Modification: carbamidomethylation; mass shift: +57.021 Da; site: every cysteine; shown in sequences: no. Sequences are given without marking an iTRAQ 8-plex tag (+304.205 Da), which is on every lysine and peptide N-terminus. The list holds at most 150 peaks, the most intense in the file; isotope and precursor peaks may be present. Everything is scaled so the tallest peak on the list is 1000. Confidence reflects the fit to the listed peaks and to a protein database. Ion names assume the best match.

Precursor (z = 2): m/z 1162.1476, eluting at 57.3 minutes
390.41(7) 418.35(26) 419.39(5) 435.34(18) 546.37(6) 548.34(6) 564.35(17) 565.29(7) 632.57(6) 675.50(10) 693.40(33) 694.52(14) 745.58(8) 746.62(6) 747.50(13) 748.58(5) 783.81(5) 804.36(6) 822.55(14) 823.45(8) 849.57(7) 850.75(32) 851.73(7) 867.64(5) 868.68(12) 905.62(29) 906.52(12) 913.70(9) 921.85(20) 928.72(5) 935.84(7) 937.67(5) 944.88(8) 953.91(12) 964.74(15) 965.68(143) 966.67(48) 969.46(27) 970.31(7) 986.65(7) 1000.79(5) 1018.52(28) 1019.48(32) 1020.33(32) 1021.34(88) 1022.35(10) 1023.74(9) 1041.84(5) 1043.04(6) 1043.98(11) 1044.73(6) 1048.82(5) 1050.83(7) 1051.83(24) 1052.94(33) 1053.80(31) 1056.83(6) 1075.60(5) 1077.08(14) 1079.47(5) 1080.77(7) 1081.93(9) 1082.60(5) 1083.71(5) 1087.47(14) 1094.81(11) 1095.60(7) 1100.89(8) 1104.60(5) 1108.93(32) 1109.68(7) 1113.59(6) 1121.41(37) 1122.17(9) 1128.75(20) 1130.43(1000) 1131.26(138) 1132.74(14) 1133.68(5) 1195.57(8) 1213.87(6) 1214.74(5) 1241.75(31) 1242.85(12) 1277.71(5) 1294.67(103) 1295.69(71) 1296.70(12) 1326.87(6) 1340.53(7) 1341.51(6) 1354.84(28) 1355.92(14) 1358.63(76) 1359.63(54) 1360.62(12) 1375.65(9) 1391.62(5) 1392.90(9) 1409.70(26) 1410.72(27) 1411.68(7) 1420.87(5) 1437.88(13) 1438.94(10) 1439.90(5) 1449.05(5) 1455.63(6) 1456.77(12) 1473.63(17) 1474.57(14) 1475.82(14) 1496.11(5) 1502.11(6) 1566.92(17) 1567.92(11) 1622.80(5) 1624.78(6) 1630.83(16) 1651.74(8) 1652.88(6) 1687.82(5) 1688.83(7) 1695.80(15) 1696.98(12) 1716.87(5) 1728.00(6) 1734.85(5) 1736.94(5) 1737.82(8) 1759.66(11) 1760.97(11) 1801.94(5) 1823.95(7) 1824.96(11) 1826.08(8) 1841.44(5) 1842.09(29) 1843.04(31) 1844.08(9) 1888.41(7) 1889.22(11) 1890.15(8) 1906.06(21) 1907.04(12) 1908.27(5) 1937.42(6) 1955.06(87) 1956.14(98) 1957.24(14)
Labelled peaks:
693.40  y5
969.46  y7
1358.63  y10
1906.06  y12
418.35  b1
850.75  b2
965.68  b3
1241.75  b5
1354.84  b6
1018.52  b11²⁺
419.39  b1+i
694.52  y5+i
851.73  b2+i
966.67  b3+i
970.31  y7+i
1242.85  b5+i
1355.92  b6+i
1359.63  y10+i
1907.04  y12+i
Likeliest peptide: IKDYLLM[Oxidation]EEEFIR
Est. probability: 99%
Error: +2.2 ppm
Neutral mass: 2322.281 Da
Order not shown by the fragments: Y4-L5, M7-E8, E9-F11, I12-R13

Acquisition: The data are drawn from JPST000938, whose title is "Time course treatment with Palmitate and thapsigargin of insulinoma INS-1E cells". The sample is from Rattus rattus. Experimental condition: material: INS-1E insulinoma cells; strain: INS-1E. The proteins were cleaved with trypsin. The fragmentation method was CID, and the measurements were made on LTQ Orbitrap Velos. Fragment masses are of low resolution, good to about 0.5 m/z.